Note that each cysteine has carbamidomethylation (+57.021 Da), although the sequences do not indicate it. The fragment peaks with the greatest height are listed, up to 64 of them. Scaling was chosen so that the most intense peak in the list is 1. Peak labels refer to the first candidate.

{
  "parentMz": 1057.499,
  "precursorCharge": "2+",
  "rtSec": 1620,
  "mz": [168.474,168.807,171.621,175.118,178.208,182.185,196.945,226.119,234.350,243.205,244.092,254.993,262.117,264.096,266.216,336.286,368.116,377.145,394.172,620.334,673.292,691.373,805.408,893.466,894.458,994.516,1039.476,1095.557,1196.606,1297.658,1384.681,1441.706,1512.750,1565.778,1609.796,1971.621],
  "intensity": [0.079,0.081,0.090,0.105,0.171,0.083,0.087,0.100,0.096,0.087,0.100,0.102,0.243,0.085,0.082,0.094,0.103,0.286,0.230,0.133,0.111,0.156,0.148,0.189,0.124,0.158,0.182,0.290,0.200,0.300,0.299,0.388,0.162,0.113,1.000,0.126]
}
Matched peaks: 175.12 (y1); 226.12 (QP internal); 244.09 (DQ internal); 262.12 (b2); 377.15 (b3); 620.33 (y6); 673.29 (b6); 691.37 (y7); 805.41 (y17++); 893.47 (y9); 994.52 (y10); 1095.56 (y11); 1196.61 (y12); 1297.66 (y13); 1384.68 (y14); 1441.71 (y15); 1512.75 (y16); 1609.80 (y17)
Possible identities:
1. FNDQPAGSTTTTTTASGTTVR, 99%
PTMs: none
Formula: C86H140N26O36
Monoisotopic mass: 2112.9924 Da
Matched intensity: 68%
Bonds covered: 14 of 20
From protein: Porin (Fjoh_1779, A5FJ03)
Residues: 70-90
Protein's organism: Flavobacterium johnsoniae
Observed mass: 2112.983 Da
Cleavage: one end was not made by the enzyme
Order not shown by the fragments: F1-N2, S16-V20

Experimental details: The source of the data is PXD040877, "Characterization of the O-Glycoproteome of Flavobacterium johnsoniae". Species of origin: Flavobacterium johnsoniae UW101. The sample: strain: UW101; extract: SDS-PAGE gel bands, trypsin digest. For digestion, trypsin was used. Acquisition was done on Orbitrap Fusion Lumos.